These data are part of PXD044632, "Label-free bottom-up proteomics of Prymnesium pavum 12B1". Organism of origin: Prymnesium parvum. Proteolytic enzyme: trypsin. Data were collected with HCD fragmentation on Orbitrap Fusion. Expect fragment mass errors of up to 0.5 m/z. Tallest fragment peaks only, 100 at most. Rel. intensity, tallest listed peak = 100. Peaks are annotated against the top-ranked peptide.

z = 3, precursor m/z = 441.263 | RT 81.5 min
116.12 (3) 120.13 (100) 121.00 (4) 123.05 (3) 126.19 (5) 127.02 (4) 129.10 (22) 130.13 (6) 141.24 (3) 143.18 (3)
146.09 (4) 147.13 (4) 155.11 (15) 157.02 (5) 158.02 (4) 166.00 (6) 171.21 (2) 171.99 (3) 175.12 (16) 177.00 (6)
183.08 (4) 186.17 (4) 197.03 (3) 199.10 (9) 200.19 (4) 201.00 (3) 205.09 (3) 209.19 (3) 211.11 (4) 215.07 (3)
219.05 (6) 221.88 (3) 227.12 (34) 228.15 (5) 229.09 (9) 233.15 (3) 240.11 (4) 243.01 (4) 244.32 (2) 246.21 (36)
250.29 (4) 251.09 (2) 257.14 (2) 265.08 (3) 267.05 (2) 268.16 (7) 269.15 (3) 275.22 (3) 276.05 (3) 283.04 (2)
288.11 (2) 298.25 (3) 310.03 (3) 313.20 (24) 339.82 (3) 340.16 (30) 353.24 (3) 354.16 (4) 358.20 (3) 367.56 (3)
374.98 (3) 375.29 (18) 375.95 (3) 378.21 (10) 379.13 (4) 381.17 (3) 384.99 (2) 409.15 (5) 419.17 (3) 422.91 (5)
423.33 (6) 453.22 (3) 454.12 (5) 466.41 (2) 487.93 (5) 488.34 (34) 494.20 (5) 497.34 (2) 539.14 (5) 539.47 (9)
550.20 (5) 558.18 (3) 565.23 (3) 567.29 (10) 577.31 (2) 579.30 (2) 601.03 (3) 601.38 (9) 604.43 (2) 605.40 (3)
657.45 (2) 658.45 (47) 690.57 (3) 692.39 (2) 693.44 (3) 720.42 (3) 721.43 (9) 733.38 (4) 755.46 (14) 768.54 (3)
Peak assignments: 175.12 = y1 | 229.09 = y2-17 | 246.21 = y2 | 375.29 = y3 | 378.21 = y7^2 | 488.34 = y4 | 567.29 = b5 | 601.38 = y5 | 658.45 = y6 | 721.43 = b7 | 755.46 = y7
Possible peptides:
  KVPELPGLLEAR, almost certain
Elemental formula: C60H104N16O17 | Calculated monoisotopic mass: 1320.7765 Da | Explained intensity: 29% | Organism: Prymnesium parvum